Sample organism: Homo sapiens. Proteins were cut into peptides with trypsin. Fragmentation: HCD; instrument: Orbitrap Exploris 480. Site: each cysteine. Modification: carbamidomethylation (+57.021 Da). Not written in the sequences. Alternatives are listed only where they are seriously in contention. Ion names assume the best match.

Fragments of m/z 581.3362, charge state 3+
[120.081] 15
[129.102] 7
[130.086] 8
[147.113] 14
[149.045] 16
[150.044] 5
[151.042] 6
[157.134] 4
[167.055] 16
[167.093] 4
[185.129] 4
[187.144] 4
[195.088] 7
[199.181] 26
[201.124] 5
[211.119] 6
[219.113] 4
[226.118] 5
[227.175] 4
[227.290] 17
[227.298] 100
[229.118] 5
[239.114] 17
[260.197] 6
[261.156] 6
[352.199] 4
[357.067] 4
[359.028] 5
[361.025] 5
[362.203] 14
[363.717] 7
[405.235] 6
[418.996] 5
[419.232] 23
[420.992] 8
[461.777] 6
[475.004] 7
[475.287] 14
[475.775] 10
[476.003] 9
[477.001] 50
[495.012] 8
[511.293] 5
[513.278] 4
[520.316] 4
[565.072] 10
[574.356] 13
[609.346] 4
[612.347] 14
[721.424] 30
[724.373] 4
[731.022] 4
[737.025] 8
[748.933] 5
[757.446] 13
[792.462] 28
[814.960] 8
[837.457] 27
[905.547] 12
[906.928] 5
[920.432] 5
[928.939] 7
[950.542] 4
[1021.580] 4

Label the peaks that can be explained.
147.11 y1 +K
261.16 y3 +GG
362.20 y4 +T
475.29 y5 +I
574.36 y6 +V
721.42 y7 +F
792.46 y8 +A
905.55 y9 +I
757.45 y14^2+
814.96 y15^2+ +D
229.12 b2 +LD
513.28 b4 +QR
612.35 b5 +V
837.46 b7 +PQ
419.23 b7^2+
950.54 b8 +I
475.78 b8^2+
1021.58 b9 +A
511.29 b9^2+
129.10 y1-H2O
130.09 y1-NH3
748.93 y14-NH3^2+
201.12 a2
120.08 imm(F)

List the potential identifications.
LDQRVPQIAFVITGGK - 99%